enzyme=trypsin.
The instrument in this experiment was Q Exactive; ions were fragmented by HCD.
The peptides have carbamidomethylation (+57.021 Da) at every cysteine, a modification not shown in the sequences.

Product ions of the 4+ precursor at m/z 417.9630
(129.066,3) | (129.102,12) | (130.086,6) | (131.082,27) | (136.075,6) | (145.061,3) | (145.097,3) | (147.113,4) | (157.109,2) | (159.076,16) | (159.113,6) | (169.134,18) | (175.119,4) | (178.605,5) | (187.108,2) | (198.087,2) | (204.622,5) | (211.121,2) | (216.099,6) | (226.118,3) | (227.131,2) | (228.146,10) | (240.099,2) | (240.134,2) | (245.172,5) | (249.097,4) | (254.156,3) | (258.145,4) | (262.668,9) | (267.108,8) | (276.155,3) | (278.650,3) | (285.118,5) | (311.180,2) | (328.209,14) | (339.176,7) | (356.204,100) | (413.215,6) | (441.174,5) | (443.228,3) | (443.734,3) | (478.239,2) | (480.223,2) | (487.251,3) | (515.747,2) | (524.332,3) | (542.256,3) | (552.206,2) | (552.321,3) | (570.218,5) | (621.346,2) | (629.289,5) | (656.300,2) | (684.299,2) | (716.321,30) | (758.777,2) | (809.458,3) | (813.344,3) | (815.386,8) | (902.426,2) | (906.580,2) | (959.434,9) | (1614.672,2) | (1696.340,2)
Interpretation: RAQPVSAGSVSSEHEK [very strong]
Modifications: none
Chemical formula: C68H113N23O26
Calculated monoisotopic mass: 1667.8227 Da
Intensity explained: 76%
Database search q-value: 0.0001
Neutral mass: 1667.823 Da
Ions assigned:
129.066 → int AG
129.102 → y1-18
130.086 → y1-17
131.082 → int SA-28
145.061 → int GS
147.113 → y1
159.076 → int SA
159.113 → int VS-28
178.605 → b3^2
187.108 → int VS
198.087 → int SAG-18
211.121 → b2-17
216.099 → int SAG
226.118 → int QP
227.131 → b4^2
228.146 → b2
249.097 → int EH-18
258.145 → y2-18
267.108 → int EH
276.155 → y2
311.180 → b6-18^2
328.209 → a3
339.176 → b3-17
356.204 → b3
413.215 → y3
441.174 → int SSEH
480.223 → y9^2
515.747 → y10^2
524.332 → a5
542.256 → y4
552.321 → b5
621.346 → b6-18
629.289 → y5
716.321 → y6
815.386 → y7
902.426 → y8
959.434 → y9